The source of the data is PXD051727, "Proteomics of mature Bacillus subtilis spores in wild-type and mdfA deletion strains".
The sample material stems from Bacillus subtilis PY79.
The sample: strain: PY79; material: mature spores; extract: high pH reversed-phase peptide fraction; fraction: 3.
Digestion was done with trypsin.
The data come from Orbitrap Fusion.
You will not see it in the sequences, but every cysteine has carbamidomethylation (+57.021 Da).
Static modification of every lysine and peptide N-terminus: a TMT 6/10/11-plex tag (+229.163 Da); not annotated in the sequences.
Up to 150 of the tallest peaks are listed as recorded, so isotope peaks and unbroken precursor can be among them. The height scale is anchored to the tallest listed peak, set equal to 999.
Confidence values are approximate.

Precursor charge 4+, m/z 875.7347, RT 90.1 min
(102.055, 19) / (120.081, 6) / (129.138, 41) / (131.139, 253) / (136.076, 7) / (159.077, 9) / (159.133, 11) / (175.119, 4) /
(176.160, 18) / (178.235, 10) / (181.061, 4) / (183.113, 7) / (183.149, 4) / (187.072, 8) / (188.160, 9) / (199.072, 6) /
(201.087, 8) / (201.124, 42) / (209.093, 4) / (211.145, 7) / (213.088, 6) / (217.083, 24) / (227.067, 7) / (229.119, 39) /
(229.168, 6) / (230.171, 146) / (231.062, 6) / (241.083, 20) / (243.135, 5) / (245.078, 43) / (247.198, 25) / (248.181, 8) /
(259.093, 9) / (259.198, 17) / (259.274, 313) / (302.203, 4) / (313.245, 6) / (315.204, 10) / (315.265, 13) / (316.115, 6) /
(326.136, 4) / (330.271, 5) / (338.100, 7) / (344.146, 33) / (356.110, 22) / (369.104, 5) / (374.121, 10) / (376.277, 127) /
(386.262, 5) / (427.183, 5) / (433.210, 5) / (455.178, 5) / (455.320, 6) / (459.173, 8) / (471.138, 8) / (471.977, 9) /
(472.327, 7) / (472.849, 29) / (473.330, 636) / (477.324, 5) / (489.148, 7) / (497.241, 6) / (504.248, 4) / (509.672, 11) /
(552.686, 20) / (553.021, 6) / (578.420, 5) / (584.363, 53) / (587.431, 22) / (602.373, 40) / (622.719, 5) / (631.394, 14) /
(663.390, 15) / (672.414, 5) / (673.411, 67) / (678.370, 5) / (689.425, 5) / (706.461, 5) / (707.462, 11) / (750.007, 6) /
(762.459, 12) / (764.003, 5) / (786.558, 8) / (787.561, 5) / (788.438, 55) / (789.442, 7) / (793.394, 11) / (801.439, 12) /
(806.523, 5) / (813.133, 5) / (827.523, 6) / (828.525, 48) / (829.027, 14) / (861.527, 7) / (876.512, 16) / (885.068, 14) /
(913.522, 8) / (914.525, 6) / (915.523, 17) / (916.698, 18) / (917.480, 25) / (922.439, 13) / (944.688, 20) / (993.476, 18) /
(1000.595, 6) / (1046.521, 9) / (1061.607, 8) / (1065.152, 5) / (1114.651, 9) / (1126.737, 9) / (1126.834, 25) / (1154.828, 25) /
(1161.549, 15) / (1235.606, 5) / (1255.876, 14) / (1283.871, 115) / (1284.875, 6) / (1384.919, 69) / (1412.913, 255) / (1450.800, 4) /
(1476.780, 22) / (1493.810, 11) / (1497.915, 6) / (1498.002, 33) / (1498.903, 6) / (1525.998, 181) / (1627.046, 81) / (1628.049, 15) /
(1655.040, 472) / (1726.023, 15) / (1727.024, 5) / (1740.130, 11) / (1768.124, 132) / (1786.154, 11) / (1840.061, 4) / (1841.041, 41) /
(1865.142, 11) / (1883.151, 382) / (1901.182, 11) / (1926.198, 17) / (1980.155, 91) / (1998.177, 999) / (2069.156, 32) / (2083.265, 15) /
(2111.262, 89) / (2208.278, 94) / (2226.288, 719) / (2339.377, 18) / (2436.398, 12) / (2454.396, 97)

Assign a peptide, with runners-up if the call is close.
  KKPLEELELDDLDLDEEDAEPK: 0.99

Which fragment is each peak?
102.055 Imm-E, 129.138 tag reporter, 131.139 tag reporter, 159.077 internal DA-CO, 183.149 internal PL-CO, 187.072 internal DA, 201.087 internal AE, 201.124 internal LD-CO, 211.145 internal PL, 217.083 internal DE-CO, 227.067 internal DE-H2O, 229.119 internal LD, 230.171 tag ion, 231.062 internal DD, 241.083 internal EE-H2O, 243.135 internal LE, 245.078 internal DE, 259.093 internal EE, 316.115 internal EDA, 344.146 internal LDD, 356.110 internal DEE-H2O, 374.121 internal DEE, 376.277 y1, 455.320 y2-H2O, 459.173 internal DDLD, 472.849 b2²⁺, 473.330 y2, 489.148 internal DEED, 584.363 y3-H2O, 587.431 b1, 602.373 y3, 673.411 y4, 788.438 y5, 789.442 y5 iso1, 916.698 a2, 917.480 y6, 944.688 b2, 1046.521 y7, 1126.834 a4, 1154.828 b4, 1161.549 y8, 1255.876 a5, 1283.871 b5, 1284.875 b5 iso1, 1384.919 a6, 1412.913 b6, 1498.002 a7, 1525.998 b7, 1627.046 a8, 1628.049 a8 iso1, 1655.040 b8, 1740.130 a9, 1768.124 b9, 1865.142 b10-H2O, 1883.151 b10, 1980.155 b11-H2O, 1998.177 b11, 2083.265 a12, 2111.262 b12, 2208.278 b13-H2O, 2226.288 b13, 2339.377 b14, 2436.398 b15-H2O, 2454.396 b15

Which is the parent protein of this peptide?
Electron transfer flavoprotein subunit beta (etfB, P94550), residues 196 to 217.

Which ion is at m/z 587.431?
The peak at m/z 587.431 comes from b1, that is, the first residue (K), charge 1+.